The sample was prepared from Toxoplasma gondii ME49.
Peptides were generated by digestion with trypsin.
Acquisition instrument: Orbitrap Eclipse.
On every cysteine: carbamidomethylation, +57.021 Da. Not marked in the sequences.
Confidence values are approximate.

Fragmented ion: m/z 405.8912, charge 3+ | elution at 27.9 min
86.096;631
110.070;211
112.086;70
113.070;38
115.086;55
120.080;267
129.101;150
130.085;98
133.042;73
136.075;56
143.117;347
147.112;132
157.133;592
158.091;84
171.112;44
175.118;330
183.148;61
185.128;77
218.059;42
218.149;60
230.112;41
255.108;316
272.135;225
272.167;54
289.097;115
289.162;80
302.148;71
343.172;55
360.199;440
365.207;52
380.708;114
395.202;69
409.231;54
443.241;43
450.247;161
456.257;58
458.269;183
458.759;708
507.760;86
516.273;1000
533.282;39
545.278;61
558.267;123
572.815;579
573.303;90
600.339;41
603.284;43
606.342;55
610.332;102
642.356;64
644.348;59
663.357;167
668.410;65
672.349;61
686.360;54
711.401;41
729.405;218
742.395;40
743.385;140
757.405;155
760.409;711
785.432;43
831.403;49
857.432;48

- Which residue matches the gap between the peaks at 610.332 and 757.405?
  Difference 147.073, in line with phenylalanine (F) (residue mass 147.068).

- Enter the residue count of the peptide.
  Number of residues: 11.

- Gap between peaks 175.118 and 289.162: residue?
  The distance between the peaks is 114.044, which fits the residue mass of asparagine (N), 114.043.

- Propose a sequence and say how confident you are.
  ALDRPGFVANR
Confidence: 0.99
Other possibilities: -

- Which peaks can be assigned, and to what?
    175.118 y(1)+
  289.162 y(2)+
  360.199 y(3)+
  663.357 y(6)+
  760.409 y(7)+
  380.708 y(7)++
  458.759 y(8)++
  516.273 y(9)++
  572.815 y(10)++
  185.128 b(2)+
  456.257 b(4)+
  610.332 b(6)+
  757.405 b(7)+
  158.091 y(1)-NH3+
  272.135 y(2)-NH3+
  343.172 y(3)-NH3+
  743.385 y(7)-NH3+
  450.247 y(8)-NH3++
  507.760 y(9)-NH3++
  157.133 a(2)+
  729.405 a(7)+
  143.117 VA-CO internal
  171.112 VA internal
  302.148 PGF internal
  86.096 imm(L/I)
  112.086 imm(R-NH3)
  120.080 imm(F)